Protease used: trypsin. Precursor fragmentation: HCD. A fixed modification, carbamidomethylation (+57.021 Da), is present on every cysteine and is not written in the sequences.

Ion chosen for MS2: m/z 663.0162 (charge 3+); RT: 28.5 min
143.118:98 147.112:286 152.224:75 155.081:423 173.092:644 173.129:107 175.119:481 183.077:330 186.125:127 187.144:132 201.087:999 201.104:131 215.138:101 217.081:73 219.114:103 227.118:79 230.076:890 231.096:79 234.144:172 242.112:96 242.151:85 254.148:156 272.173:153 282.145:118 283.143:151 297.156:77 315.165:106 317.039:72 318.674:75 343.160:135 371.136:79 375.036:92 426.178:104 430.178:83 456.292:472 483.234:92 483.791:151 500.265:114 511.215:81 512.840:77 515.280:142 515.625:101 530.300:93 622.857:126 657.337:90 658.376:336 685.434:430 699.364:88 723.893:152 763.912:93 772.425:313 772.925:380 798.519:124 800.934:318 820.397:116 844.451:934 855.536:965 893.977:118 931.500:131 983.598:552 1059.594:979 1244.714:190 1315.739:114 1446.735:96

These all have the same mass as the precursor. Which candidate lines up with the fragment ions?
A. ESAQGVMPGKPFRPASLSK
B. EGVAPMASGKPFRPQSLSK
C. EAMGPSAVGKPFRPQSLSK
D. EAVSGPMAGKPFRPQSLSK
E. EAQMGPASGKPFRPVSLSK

Answer: D
Matching the b and y ions to the spectrum gives 3 for A, 6 for B, 8 for C, 14 for D and 4 for E.

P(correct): 99%
Interpreted peaks:
201.087: b2
1059.594: y9
844.451: y16^2+
173.092: a2
155.081: internal GP
772.925: y14^2+ isotope
658.376: y12^2+
183.077: b2-H2O
800.934: y15^2+
772.425: y14^2+
147.112: y1
1244.714: y11
234.144: y2
723.893: y13^2+
186.125: internal GK
622.857: y11^2+
282.145: b3-H2O
893.977: y17^2+
1315.739: y12
315.165: internal AVSG
242.112: internal SGP
530.300: y9^2+
763.912: y14-NH3^2+
657.337: prec-NH3^3+